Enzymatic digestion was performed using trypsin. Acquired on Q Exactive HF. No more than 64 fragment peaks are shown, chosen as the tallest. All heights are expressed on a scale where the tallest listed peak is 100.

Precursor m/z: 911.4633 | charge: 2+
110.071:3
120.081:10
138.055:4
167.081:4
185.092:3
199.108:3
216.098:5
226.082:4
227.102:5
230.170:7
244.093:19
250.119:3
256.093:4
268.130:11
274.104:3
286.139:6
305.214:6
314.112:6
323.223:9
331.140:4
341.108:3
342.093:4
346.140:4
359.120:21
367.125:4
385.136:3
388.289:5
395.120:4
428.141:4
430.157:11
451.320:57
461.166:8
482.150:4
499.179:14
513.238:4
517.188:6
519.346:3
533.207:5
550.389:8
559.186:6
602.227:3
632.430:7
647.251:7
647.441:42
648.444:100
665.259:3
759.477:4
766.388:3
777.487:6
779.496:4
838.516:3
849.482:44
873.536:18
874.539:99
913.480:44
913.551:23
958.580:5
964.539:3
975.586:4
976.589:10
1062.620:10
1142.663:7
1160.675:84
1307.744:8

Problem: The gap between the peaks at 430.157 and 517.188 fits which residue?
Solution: Subtraction gives 87.031, which matches the residue mass of serine (S) (87.032).

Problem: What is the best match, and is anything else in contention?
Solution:
1) NEDASFPSTPEPVK[TMTpro] [confident]

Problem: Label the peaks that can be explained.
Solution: 451.320 (y1+) | 647.441 (y3+) | 359.120 (b3+) | 244.093 (b2+) | 873.536 (y5+) | 499.179 (b5-H2O+) | 430.157 (b4+) | 268.130 (PST-H2O internal) | 120.081 (imm. F) | 550.389 (y2+) | 517.188 (b5+) | 305.214 (whole tag) | 286.139 (PST internal) | 216.098 (a2+) | 226.082 (b2-H2O+) | 256.093 (DAS-H2O internal) | 342.093 (b3-NH3+) | 274.104 (DAS internal) | 341.108 (b3-H2O+)

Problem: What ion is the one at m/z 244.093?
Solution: m/z 244.093 is identified as b2+, representing the first 2 residues (NE), charge 1+.

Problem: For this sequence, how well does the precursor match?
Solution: The theoretical value, m/z 911.4631, yields a relative error of +0.2 ppm.

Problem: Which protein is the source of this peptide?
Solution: Reticulon-4 (Rtn4, Q9JK11), residues 421 to 434.